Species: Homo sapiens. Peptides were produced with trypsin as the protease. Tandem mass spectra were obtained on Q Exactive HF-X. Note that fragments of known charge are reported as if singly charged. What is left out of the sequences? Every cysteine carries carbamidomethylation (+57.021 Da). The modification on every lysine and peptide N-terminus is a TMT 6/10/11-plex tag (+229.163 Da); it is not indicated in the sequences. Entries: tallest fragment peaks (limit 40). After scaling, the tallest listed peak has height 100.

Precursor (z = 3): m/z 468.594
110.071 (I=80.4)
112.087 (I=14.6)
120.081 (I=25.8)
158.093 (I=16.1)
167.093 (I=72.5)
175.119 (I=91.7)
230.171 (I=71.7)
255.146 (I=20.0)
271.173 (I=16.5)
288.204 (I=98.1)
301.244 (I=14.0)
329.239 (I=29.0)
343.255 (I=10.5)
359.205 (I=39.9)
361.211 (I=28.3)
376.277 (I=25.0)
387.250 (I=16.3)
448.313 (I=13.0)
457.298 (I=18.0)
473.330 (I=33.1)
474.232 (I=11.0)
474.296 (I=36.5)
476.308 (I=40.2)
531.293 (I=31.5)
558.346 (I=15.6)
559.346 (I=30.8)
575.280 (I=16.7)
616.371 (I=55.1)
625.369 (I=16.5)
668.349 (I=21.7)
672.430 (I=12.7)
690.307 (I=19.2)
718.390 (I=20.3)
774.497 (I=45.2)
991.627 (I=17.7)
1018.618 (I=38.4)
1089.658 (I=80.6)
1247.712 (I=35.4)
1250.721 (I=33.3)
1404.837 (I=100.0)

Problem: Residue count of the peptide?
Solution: 9 residues in total.

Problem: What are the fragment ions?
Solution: imm(H) (110.071); imm(R-NH3) (112.087); imm(F) (120.081); y1-NH3 (158.093); y1 (175.119); tag ion (230.171); y2 (288.204); a1 (301.244); b1 (329.239); a2 (448.313); b2 (476.308); y4 (531.293); b3-CH4SO (559.346); y5 (668.349); b4-CH4SO (672.430)

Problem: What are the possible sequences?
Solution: VFM(+15.99)LHQDLR (prob. 99%)

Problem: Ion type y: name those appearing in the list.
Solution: y1, y2, y4 and y5.

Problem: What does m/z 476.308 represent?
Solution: Ion: b2. m/z: 476.308. Corresponds to the first 2 residues (VF), charge 1+.

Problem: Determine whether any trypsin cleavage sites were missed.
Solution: No missed sites.